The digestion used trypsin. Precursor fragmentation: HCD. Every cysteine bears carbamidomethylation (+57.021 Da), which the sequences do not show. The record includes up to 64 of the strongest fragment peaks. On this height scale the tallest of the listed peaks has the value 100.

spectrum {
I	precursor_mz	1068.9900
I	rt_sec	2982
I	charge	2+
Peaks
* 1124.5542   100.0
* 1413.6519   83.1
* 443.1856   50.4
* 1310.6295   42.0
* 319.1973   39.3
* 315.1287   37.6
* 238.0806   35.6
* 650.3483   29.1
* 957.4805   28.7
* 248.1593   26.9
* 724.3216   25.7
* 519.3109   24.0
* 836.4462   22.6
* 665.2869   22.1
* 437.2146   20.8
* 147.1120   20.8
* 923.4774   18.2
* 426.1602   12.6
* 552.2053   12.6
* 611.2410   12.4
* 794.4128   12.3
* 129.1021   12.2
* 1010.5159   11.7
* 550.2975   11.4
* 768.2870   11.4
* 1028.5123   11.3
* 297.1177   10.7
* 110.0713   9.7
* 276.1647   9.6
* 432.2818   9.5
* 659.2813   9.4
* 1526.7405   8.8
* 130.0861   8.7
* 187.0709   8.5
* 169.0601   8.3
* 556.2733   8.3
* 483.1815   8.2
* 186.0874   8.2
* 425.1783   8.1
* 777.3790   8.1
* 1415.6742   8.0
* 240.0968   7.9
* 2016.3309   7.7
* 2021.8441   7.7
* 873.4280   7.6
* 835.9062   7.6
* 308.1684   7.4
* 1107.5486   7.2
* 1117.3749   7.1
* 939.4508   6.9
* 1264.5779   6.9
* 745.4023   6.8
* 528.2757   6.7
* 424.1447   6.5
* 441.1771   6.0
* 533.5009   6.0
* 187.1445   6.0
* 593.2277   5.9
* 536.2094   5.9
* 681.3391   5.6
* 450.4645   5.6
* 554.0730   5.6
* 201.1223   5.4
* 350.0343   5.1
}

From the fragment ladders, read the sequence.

Neutral precursor mass: 2135.965 Da, from m/z 1068.9900 at charge 2+.

y ions read from the C-terminal end; the starting point is water plus a proton (19.018):
y1 147.1120: +128.0942 = K
y2 248.1593: +101.0473 = T
y3 319.1973: +71.0380 = A
y4 432.2818: +113.0845 = L/I
y5 519.3109: +87.0291 = S
y6 650.3483: +131.0374 = M
y? 836.4462: +186.0979 = a gap that fits W, or S + V (order open)
y? 923.4774: +87.0312 = S
y? 1010.5159: +87.0385 = S
y? 1124.5542: +114.0383 = possibly N, or G + G
y? 1310.6295: +186.0753 = W
Final y -> MH+: 826.34 = a stretch of undetermined residues

b ladder (N-terminus first), start = proton (1.007):
b? 240.0968: +239.0895 = a stretch of undetermined residues
b? 297.1177: +57.0209 = G
b? 426.1602: +129.0425 = E

b 426.1602 plus y 1310.6295 differs from the neutral mass plus two protons by 401.19 = a stretch of undetermined residues

Together the steps give [239.0895]GE[401.19]W[114.0383]SS[186.0979]MSLATK, with each open stretch written as its mass. Leu and Ile weigh the same, so both are written L.

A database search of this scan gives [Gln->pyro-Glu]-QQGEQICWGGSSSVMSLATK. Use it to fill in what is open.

The gap of 239.0895 is [Gln->pyro-Glu]-QQ, calculated 239.091.
The gap of 401.19 is QIC[Carbamidomethyl], calculated 401.173.
The gap of 114.0383 is GG, calculated 114.043.
The gap of 186.0979 is SV, calculated 186.100.
The whole peptide comes to 2135.962 Da, against 2135.965 measured.

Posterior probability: 99%
Fragment ions: y1-H2O (129.10), y1-NH3 (130.09), y1 (147.11), b2 (240.10), y2 (248.16), b3 (297.12), int(QGE) (315.13), y3 (319.20), b4 (426.16), y4 (432.28), int(QGEQ) (443.19), y5 (519.31), b5-H2O (536.21), y6 (650.35), y8 (836.45), y9 (923.48), y10 (1010.52), y12 (1124.55), y13 (1310.63)